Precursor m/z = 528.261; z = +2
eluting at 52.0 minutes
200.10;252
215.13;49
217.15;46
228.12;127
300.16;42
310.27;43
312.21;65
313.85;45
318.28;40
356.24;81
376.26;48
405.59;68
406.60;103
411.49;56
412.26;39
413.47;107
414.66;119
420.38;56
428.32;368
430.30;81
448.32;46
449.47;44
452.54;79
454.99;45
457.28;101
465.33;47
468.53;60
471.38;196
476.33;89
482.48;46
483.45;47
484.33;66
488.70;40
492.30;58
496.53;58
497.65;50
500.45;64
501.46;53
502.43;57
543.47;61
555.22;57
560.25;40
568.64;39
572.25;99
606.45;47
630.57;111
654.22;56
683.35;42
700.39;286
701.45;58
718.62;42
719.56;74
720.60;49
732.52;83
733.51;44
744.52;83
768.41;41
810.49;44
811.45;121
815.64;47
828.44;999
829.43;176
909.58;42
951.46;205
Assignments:
| m/z | ion |
|---|---|
| 310.27 | y2 |
| 457.28 | y3 |
| 572.25 | y4 |
| 700.39 | y5 |
| 828.44 | y6 |
| 414.66 | y6^2 |
| 471.38 | y7^2 |
| 228.12 | b2 |
| 356.24 | b3 |
| 484.33 | b4 |
| 909.58 | b7 |
| 683.35 | y5-NH3 |
| 810.49 | y6-H2O |
| 811.45 | y6-NH3 |
| 200.10 | a2 |
| 701.45 | y5 M+1 |
| 829.43 | y6 M+1 |
ID: NIQQDFYK (prob. 99%)
Modifications: none
Elemental formula: C48H70N12O15
Calculated monoisotopic mass: 1054.5084 Da
Explained intensity: 47%
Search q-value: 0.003
Source protein: RAP domain-containing protein (mhp067, Q601Y4)
Protein positions: 831-838
Measured neutral mass: 1054.507 Da
Residues the ladder does not order: none

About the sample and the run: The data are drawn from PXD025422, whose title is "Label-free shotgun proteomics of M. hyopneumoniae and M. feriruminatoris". Species listed for the study: Mesomycoplasma hyopneumoniae 232 and Mycoplasma feriruminatoris. Sample details: strain: 232; material: cells; medium: Hayflick medium without glucose with 0.5% sodium pyruvate; time: 48 h growth. The proteins had been digested by trypsin. Fragmentation by CID; spectra measured on LTQ Orbitrap Velos. Fragment masses are of low resolution, good to about 0.5 m/z.